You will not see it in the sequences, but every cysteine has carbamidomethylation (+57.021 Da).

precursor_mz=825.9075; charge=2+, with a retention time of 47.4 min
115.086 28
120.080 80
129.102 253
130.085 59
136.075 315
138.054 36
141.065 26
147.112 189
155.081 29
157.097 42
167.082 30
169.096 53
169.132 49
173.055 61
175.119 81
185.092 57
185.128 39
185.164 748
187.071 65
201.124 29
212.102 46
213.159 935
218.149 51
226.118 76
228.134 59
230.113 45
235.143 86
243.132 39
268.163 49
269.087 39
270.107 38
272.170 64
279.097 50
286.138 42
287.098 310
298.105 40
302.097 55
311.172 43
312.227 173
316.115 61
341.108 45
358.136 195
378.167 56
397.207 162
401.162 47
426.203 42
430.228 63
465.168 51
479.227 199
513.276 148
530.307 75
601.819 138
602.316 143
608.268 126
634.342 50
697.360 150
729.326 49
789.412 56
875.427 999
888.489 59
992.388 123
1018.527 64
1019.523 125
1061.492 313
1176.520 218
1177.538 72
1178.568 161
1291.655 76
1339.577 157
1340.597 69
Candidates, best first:
#1 VIVYDGEPGIECTAK - 0.99
Calculated mass: 1649.7971 Da
Explained intensity: 60%
Backbone bonds with an ion: 9 of 14
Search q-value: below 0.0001
Taxon: Phaeocystis antarctica
Observed mass: 1649.800 Da
Residues whose order the peaks leave open: V1-I2, G6-E7, P8-I10, C12-T13
Assigned peaks: 129.102 [y1-18]; 130.085 [y1-17]; 136.075 [immonium Y]; 147.112 [y1]; 155.081 [internal PG]; 185.164 [a2]; 187.071 [internal GE]; 201.124 [y2-17]; 213.159 [b2]; 218.149 [y2]; 243.132 [internal IE]; 268.163 [internal PGI]; 279.097 [internal YD]; 302.097 [internal DGE]; 312.227 [b3]; 378.167 [internal VYD]; 397.207 [internal EPGI]; 479.227 [y4]; 608.268 [y5]; 875.427 [y8]; 1061.492 [y10]; 1176.520 [y11]; 1339.577 [y12]
Probable co-eluting peptide: DGNALCEGTTVHFVK (2+, m/z 824.39): 173.055 [b2]; 287.098 [b3]; 358.136 [b4]; 530.307 [y4]; 888.489 [y8]

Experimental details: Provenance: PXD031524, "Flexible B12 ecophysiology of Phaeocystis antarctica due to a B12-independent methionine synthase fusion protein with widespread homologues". The biological source of the sample is Phaeocystis antarctica. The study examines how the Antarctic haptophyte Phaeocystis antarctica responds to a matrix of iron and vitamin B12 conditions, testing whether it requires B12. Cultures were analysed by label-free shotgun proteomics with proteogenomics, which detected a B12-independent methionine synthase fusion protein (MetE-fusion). Proteins were proteolysed with trypsin. MS used: Q Exactive.